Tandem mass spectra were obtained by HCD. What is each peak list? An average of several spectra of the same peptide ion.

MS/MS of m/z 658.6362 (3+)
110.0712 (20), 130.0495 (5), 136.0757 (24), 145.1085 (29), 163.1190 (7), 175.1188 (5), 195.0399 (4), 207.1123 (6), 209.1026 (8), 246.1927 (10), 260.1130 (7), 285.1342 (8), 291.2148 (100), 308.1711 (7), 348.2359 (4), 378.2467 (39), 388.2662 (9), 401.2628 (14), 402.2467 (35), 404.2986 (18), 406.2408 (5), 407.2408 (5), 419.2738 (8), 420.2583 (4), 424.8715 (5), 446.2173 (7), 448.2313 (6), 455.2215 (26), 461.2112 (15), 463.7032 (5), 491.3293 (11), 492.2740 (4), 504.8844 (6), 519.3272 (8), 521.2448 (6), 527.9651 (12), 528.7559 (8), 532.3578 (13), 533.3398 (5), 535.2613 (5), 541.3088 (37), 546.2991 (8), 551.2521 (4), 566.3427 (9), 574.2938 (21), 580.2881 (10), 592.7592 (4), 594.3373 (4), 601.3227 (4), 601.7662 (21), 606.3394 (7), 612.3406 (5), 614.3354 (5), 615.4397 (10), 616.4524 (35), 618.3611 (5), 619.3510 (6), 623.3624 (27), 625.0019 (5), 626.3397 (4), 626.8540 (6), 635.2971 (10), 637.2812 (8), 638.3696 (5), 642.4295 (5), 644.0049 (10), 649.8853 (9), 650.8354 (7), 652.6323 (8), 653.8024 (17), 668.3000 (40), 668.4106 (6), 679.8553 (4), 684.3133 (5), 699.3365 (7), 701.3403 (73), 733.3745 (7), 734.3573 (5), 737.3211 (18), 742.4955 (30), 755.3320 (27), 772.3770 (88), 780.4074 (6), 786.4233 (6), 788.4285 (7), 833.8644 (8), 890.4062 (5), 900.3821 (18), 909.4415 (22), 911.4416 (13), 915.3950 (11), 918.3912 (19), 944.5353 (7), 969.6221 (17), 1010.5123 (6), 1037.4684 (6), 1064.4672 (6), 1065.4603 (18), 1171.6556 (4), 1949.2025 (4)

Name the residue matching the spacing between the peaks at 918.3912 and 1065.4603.
Gap: 147.0691 | Match: phenylalanine (F) | Residue mass: 147.0684

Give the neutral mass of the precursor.
1972.887 Da, which is the difference m/z − 1.00728 multiplied by 3.

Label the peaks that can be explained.
y1 = 291.2148; y2 = 378.2467; y3 = 541.3088; y4 = 701.3403; y5 = 772.3770; y6 = 909.4415; y6 2+ = 455.2215; y7 2+ = 528.7559; y9 2+ = 653.8024; y13 2+ = 833.8644; b1 = 308.1711; b5 = 668.3000; b6 = 755.3320; b7 = 918.3912; b8 = 1065.4603; b9 2+ = 601.7662; b10 2+ = 637.2812; y4-NH3 = 684.3133; y6-H2O 2+ = 446.2173; b3-H2O = 448.2313; b4-H2O = 535.2613; b6-H2O = 737.3211; b7-H2O = 900.3821; b9-H2O 2+ = 592.7592; a7 = 890.4062; a8 = 1037.4684; precursor-H2O 3+ = 652.6323; int. HA = 209.1026; int. FH = 285.1342; imm(H) = 110.0712; imm(Y) = 136.0757; intact tag = 145.1085

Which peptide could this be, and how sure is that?
- [iTRAQ4plex]-YASSDSYFHAC[Carbamidomethyl]YSK[iTRAQ4plex] (firm, 99%)

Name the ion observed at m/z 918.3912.
Peak at m/z 918.3912, assigned b7: the first 7 residues (YASSDSY), charge 1+.